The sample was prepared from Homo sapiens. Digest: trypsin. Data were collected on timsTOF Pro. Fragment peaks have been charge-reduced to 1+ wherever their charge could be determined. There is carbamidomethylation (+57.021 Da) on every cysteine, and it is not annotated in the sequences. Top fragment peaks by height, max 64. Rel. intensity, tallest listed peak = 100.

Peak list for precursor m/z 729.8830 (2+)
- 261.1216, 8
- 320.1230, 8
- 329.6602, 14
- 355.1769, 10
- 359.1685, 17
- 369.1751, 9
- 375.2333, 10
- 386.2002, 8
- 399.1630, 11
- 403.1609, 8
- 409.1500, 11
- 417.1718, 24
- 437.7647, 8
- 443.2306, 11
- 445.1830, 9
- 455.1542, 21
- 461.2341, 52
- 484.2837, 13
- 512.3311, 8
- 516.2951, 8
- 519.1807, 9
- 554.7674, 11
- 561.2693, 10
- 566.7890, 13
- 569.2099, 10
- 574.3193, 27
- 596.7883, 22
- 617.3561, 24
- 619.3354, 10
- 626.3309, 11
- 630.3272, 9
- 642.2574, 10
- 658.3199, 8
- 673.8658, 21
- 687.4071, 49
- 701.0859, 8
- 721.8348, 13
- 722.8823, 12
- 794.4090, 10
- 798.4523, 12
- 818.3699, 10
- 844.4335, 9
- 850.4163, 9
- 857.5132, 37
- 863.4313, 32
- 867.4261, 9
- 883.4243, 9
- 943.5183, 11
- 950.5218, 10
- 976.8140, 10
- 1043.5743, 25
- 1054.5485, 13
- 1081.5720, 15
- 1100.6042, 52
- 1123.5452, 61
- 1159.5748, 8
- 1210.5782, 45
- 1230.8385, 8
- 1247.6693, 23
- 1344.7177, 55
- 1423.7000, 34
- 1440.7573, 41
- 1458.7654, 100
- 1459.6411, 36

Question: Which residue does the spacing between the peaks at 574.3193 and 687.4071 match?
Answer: Between the peaks lies a gap of 113.0878, matching leucine or isoleucine (L/I), for which the residue mass is 113.0841.

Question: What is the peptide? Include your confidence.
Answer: NPFGN[Deamidated]AGLLLGEAGK (98%)

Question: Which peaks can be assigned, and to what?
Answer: [(461.2341, "y5"), (574.3193, "y6"), (687.4071, "y7"), (857.5132, "y9"), (1043.5743, "y11"), (1100.6042, "y12"), (1247.6693, "y13"), (1344.7177, "y14"), (359.1685, "b3"), (386.2002, "y4-H2O"), (443.2306, "y5-H2O"), (399.1630, "b4-NH3"), (642.2574, "b7-NH3"), (867.4261, "b9-H2O"), (1458.7654, "prec"), (320.1230, "int FGN[Deamidated]")]

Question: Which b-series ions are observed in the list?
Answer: b3.

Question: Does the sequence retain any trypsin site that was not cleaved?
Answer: None.

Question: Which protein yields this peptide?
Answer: Very long-chain specific acyl-CoA dehydrogenase, mitochondrial (ACADVL, P49748), residues 493 to 507.